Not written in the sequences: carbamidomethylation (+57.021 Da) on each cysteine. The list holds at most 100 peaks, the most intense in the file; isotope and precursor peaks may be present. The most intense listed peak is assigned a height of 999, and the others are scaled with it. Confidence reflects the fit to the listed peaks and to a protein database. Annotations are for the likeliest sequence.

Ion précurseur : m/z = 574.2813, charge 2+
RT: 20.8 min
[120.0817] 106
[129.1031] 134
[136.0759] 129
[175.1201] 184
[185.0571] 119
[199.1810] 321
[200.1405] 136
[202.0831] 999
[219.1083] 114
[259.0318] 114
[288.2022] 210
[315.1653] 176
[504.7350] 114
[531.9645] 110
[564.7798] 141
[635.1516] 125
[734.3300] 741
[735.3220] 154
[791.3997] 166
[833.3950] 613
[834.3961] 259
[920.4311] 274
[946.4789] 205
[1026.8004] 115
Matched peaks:
202.0831,b2
734.3300,y6
833.3950,y7
834.3961,y7 isotope
946.4789,y8
175.1201,y1
315.1653,b3
185.0571,b2-NH3
Candidate: SNIVNMANER - 0.90
Formula: C45H78N16O17S
Theoretical neutral mass: 1146.5452 Da
Error: +2.5 ppm
Share of listed intensity explained: 57%
Cleavage: one end was not made by the enzyme
Residues whose order the peaks leave open: S1-N2, N5-E9

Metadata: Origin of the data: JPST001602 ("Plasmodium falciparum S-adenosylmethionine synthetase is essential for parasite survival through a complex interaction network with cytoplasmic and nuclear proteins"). Sample details: organism: Plasmodium falciparum; strain: NF54; extract: streptavidin pull-down of biotinylated proteins; method: nanoLC-MS/MS Orbitrap Exploris 480 DDA positive mode. Digestion was done with trypsin. The fragments were produced by HCD.